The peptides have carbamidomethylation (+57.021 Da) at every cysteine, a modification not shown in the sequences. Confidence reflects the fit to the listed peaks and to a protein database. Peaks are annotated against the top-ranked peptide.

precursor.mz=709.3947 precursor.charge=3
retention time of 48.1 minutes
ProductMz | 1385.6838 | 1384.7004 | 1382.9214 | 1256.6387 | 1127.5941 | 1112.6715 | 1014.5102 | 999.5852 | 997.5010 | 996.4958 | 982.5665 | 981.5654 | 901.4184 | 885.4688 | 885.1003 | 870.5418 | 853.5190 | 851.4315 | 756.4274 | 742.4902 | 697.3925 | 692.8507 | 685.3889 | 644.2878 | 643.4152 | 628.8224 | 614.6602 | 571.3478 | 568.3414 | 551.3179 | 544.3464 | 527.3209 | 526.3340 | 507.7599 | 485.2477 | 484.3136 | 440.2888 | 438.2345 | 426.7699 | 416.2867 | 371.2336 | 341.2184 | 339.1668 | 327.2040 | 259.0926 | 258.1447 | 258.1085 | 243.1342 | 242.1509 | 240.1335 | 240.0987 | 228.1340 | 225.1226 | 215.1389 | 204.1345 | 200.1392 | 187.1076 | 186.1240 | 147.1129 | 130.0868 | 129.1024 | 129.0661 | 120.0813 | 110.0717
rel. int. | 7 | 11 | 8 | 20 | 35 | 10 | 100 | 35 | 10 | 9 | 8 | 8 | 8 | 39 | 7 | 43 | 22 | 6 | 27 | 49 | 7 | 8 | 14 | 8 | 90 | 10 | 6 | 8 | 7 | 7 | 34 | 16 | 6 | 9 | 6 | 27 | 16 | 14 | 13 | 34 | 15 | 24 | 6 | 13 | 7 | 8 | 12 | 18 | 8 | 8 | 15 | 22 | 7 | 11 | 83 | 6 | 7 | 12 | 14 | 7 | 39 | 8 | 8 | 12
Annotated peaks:
y1 147.11
y2 204.13
y4 416.29
y5 544.35
y6 643.42
y7 742.49
y8 870.54
y9 999.59
y10 1112.67
b2 258.14
b3 371.23
b4 484.31
b5 571.35
b6 685.39
b7 756.43
b8 885.47
b9 1014.51
b9++ 507.76
b10 1127.59
b11 1256.64
b11++ 628.82
b12 1384.70
b12++ 692.85
y1-H2O 129.10
y1-NH3 130.09
y2-H2O 186.12
y2-NH3 187.11
y5-NH3 527.32
y8-NH3 853.52
y9-H2O 981.57
y9-NH3 982.57
b2-H2O 240.13
b9-H2O 996.50
int QV-CO 200.14
int EI-CO 215.14
int EI-H2O 225.12
int QV 228.13
int EQ-H2O 240.10
int QL 242.15
int EI 243.13
int EQ 258.11
int EE 259.09
int QVV 327.20
int VQL 341.22
int VVQL 440.29
b9-H2O M+1 997.50
Rank 1: KEILSNAEELEQVVQLVGK
Probability correct: 99%
Precursor mass error: -0.4 ppm
Matched intensity: 88%
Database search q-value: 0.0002
Measured neutral mass: 2125.162 Da
Order not shown by the fragments: K1-E2, L16-V17

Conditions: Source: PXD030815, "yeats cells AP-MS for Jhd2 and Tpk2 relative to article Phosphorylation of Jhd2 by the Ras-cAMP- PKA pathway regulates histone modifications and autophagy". Species of origin: Saccharomyces cerevisiae. The sample: material: affinity-purified protein complexes from cell lysate; medium: YPD rich medium; time: grown to OD600 1.0; extract: anti-FLAG or IgG bead affinity purification, on-bead trypsin digest. Protease used: trypsin. Instrument and fragmentation method: Q Exactive HF, HCD.